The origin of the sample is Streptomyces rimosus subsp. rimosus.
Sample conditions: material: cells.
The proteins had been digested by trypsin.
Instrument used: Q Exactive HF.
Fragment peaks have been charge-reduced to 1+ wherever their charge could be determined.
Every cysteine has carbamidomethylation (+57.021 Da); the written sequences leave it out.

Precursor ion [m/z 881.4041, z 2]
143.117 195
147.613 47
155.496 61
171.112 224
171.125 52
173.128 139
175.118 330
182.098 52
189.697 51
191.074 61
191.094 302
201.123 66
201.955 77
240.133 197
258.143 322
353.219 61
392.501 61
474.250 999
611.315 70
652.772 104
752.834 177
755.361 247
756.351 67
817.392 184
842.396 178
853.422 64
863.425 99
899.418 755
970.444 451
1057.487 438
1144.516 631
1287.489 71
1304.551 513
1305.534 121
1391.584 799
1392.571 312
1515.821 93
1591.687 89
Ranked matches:
#1 AVSLSCSSAGSGSHPMAR: almost certain
Theoretical neutral mass: 1760.7934 Da
Matched intensity: 80%
Backbone bonds with an ion: 13 of 17
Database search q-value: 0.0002
Observed mass: 1760.794 Da
Order not shown by the fragments: A1-V2, G12-S13, P15-A17
Identified fragments:
143.117 195 a2
147.613 47 ?
155.496 61 ?
171.112 224 b2
171.125 52 ?
173.128 139 internal SL-CO
175.118 330 y1
182.098 52 ?
189.697 51 ?
191.074 61 ?
191.094 302 ?
201.123 66 internal SL
201.955 77 ?
240.133 197 b3-H2O
258.143 322 b3
353.219 61 b4-H2O
392.501 61 ?
474.250 999 y4
611.315 70 y5
652.772 104 y13^2
752.834 177 y15^2
755.361 247 y7
756.351 67 ?
817.392 184 ?
842.396 178 y8
853.422 64 ?
863.425 99 ?
899.418 755 y9
970.444 451 y10
1057.487 438 y11
1144.516 631 y12
1287.489 71 ?
1304.551 513 y13
1305.534 121 ?
1391.584 799 y14
1392.571 312 ?
1515.821 93 ?
1591.687 89 y16